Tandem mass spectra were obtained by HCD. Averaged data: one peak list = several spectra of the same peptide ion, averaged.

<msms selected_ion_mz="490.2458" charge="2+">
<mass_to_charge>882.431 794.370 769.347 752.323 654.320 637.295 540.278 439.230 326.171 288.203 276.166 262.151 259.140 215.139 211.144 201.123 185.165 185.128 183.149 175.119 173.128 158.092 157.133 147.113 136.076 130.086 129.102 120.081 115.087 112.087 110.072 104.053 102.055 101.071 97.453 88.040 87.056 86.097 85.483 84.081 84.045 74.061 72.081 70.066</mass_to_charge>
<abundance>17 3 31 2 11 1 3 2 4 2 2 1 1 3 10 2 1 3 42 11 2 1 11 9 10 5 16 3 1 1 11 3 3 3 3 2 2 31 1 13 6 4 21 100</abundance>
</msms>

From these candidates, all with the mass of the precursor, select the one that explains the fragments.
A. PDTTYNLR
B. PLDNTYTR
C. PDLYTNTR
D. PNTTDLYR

Select B (PLDNTYTR).

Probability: 99%
Peak identities: [(70.066, "P immonium"), (74.061, "T immonium"), (86.097, "L/I immonium"), (87.056, "N immonium"), (88.040, "D immonium"), (112.087, "R-NH3 immonium"), (136.076, "Y immonium"), (158.092, "y1-NH3"), (175.119, "y1"), (183.149, "a2"), (211.144, "b2"), (259.140, "y2-NH3"), (276.166, "y2"), (326.171, "b3"), (439.230, "y3"), (540.278, "y4"), (637.295, "y5-NH3"), (654.320, "y5"), (752.323, "y6-NH3"), (769.347, "y6"), (882.431, "y7")]